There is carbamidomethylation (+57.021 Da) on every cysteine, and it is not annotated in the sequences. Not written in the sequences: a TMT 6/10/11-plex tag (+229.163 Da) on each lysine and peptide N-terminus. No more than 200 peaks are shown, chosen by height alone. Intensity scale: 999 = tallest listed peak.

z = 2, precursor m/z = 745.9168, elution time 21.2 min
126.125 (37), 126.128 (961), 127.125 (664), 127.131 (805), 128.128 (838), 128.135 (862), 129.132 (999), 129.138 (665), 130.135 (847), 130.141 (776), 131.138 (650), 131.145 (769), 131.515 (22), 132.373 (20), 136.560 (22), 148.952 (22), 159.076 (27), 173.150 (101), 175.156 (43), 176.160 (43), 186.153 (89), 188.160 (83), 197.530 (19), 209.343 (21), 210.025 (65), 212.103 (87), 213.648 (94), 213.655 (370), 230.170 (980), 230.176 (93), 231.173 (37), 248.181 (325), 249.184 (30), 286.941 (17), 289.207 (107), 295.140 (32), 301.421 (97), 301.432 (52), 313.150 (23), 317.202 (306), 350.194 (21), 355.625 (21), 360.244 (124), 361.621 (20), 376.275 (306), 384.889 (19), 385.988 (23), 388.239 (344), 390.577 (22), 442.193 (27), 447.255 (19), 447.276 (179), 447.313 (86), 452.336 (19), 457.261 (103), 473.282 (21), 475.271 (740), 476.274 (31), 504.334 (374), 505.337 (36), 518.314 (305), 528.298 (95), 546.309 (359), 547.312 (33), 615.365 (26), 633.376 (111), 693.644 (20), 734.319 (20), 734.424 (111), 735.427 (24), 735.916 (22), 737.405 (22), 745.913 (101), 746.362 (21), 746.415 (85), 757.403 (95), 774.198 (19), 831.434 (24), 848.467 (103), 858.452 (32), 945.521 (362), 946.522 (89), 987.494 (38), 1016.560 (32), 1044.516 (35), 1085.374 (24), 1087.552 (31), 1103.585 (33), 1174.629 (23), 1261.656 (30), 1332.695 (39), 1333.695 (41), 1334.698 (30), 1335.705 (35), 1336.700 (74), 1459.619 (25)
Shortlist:
  SASAPNTEGAK (prob. 0.99)
Mass error: +3.2 ppm
Explained intensity: 87%
Observed mass: 1489.819 Da
Annotation: tag reporter at 126.125 | tag reporter at 126.128 | tag reporter at 127.125 | tag reporter at 127.131 | tag reporter at 128.128 | tag reporter at 128.135 | tag reporter at 129.132 | tag reporter at 129.138 | tag reporter at 130.135 | tag reporter at 130.141 | tag reporter at 131.138 | tag reporter at 131.145 | int. AS at 159.076 | int. PN at 212.103 | whole tag at 230.170 | whole tag M+1 at 231.173 | a1+ at 289.207 | int. PNT-H2O at 295.140 | int. PNT at 313.150 | b1+ at 317.202 | a2+ at 360.244 | y1+ at 376.275 | b2+ at 388.239 | int. PNTE at 442.193 | a3+ at 447.276 | y2+ at 447.313 | b3-H2O+ at 457.261 | b3+ at 475.271 | b3+ M+1 at 476.274 | y3+ at 504.334 | y3+ M+1 at 505.337 | a4+ at 518.314 | b4-H2O+ at 528.298 | b4+ at 546.309 | b4+ M+1 at 547.312 | y4-H2O+ at 615.365 | y4+ at 633.376 | y5+ at 734.424 | y5+ M+1 at 735.427 | precursor-NH3++ at 737.405 | precursor++ at 745.913 | precursor++ M+1 at 746.415 | b6+ at 757.403 | y6-NH3+ at 831.434 | y6+ at 848.467 | b7+ at 858.452 | y7+ at 945.521 | y7+ M+1 at 946.522 | b8+ at 987.494 | y8+ at 1016.560 | b9+ at 1044.516 | y9+ at 1103.585 | y10+ at 1174.629

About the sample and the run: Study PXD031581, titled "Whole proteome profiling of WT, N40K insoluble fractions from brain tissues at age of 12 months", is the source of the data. Taxon: Mus musculus. The sample: run type: fraction series; material: hippocampus; time: 12 months of age; extract: RIPA-insoluble fraction (8 M urea, 2% SDS); tmt mix: wild type and N40K transgenic; fraction: 32. The protease here was trypsin. Instrument used: Q Exactive HF. Fragmentation used: HCD.